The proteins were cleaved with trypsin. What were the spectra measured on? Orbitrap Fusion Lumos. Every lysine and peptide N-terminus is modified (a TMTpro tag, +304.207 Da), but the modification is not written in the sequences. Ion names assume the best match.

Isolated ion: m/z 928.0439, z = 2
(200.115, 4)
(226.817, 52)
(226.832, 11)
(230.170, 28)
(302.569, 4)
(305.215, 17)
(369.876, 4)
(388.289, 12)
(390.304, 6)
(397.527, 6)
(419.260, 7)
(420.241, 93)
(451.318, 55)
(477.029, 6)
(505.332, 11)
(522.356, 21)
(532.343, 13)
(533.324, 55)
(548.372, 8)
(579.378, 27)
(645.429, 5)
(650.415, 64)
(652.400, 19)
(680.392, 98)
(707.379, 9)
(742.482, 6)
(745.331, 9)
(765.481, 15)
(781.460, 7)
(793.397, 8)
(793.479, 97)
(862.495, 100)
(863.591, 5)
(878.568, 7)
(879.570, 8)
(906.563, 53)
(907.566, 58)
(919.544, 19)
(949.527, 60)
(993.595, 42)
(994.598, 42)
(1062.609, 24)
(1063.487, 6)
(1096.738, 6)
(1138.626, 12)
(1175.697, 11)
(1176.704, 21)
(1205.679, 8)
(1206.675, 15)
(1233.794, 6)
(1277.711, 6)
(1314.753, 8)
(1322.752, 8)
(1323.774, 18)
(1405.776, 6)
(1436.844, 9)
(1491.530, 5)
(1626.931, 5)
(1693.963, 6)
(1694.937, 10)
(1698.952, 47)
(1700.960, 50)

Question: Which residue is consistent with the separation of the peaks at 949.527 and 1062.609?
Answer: The step is 113.082; leucine or isoleucine (L/I) has residue mass 113.084 and matches it.

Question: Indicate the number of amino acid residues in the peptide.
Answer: 12 amino acid residues.

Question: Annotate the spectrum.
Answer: 451.32 = y1 +K, 522.36 = y2 +A, 579.38 = y3 +G, 650.42 = y4 +A, 862.50 = y6 +PD, 949.53 = y7 +S, 1062.61 = y8 +L, 1175.70 = y9 +L, 1322.75 = y10 +F, 420.24 = b1 +D, 533.32 = b2 +I, 680.39 = b3 +F, 793.48 = b4 +L, 906.56 = b5 +L, 993.60 = b6 +S, 1205.68 = b8 +PD, 505.33 = a2, 652.40 = a3, 765.48 = a4, 878.57 = a5, 305.22 = intact tag, 879.57 = a5 isotope, 907.57 = b5 isotope, 994.60 = b6 isotope

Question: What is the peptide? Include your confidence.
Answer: DIFLLSPDAGAK
Match probability: 90%

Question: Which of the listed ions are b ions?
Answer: b1, b2, b3, b4, b5, b6 and b8.

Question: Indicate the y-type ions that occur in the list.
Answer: y1, y2, y3, y4, y6, y7, y8, y9 and y10.

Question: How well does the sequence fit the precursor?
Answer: A theoretical m/z of 928.0447 puts the error at -0.8 ppm.

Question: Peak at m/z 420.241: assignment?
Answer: m/z: 420.241 | Ion: b1 | Description: the first residue (D), charge 1+